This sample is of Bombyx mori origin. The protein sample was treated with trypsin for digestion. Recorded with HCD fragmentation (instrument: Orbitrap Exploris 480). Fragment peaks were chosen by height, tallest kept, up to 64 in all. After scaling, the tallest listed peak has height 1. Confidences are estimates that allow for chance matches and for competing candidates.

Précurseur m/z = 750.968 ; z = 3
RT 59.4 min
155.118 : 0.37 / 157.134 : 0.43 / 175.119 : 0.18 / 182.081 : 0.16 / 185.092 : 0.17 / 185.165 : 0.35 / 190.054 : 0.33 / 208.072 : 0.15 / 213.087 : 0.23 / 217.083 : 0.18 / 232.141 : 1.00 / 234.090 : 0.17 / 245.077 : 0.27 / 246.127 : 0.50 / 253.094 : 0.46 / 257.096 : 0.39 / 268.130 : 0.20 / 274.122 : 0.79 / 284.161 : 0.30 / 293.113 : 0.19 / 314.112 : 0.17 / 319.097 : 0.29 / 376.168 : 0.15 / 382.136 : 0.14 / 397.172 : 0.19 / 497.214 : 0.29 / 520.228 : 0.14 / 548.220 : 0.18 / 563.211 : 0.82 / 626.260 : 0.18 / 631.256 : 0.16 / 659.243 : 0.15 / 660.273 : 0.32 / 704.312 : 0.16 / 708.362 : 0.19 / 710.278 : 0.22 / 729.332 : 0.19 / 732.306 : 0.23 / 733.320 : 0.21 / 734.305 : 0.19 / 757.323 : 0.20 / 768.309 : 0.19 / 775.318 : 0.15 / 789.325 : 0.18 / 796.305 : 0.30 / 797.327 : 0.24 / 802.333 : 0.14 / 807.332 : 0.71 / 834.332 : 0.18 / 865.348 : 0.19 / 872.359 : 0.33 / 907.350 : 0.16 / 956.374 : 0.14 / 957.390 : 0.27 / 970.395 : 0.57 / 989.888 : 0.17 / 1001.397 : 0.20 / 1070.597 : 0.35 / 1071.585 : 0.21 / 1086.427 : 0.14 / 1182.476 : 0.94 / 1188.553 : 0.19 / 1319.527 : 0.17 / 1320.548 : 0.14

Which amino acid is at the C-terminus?
Tyrosine [Y].

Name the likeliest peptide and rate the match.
{"LC(+57.02)TM(+15.99)GDTHHPDYPFHDEY": "99%"}

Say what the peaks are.
182.08: y1, 563.21: y4, 710.28: y5, 807.33: y6, 970.40: y7, 1182.48: y9, 1319.53: y10, 660.27: y10++, 865.35: y14++, 274.12: b2, 293.11: y2-H2O, 789.33: y6-H2O, 246.13: a2, 382.14: internal-HDE, 497.21: internal-PFHD, 626.26: internal-PFHDE